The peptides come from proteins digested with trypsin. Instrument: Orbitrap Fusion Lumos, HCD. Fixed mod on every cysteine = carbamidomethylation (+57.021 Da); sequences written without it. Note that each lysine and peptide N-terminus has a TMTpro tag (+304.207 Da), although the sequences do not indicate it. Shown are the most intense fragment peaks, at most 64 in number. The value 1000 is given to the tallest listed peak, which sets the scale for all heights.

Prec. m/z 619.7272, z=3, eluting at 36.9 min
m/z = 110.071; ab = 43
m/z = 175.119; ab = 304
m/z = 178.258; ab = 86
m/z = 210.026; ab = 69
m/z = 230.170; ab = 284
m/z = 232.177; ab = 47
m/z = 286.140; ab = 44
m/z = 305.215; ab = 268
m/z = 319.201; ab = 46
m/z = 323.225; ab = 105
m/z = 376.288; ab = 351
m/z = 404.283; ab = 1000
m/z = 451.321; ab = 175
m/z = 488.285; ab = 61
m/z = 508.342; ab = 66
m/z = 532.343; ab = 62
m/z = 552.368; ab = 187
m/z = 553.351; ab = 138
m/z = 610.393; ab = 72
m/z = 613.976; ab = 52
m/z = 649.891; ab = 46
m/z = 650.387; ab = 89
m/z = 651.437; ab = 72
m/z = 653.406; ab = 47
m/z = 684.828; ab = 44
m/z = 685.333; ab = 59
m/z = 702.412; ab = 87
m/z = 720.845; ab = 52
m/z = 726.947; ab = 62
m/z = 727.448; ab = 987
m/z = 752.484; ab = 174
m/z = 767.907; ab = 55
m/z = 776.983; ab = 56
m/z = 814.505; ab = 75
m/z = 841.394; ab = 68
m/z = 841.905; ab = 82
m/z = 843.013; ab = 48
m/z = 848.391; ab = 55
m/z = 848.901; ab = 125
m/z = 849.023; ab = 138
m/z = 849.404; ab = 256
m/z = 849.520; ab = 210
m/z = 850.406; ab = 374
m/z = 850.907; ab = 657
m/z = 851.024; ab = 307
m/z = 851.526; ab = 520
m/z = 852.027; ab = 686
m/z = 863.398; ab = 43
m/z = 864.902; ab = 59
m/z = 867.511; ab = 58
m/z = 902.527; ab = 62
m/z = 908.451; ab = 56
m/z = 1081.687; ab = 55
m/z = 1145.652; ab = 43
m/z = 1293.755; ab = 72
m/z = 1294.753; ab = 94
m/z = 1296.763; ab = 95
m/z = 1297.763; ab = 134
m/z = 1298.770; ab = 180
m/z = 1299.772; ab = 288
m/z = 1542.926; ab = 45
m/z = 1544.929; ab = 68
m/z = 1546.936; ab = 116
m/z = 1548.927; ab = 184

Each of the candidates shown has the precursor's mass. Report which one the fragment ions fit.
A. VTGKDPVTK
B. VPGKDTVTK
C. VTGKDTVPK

B. The counts of b and y ions that match are 6 for A, 9 for B and 3 for C.

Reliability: almost certain
Identified fragments: 451.321 y1, 552.368 y2, 651.437 y3, 752.484 y4, 867.511 y5, 727.448 y8++, 404.283 b1, 553.351 b5++, 653.406 b7++, 376.288 a1, 702.412 internal PGKD, 902.527 internal PGKDTV, 305.215 intact tag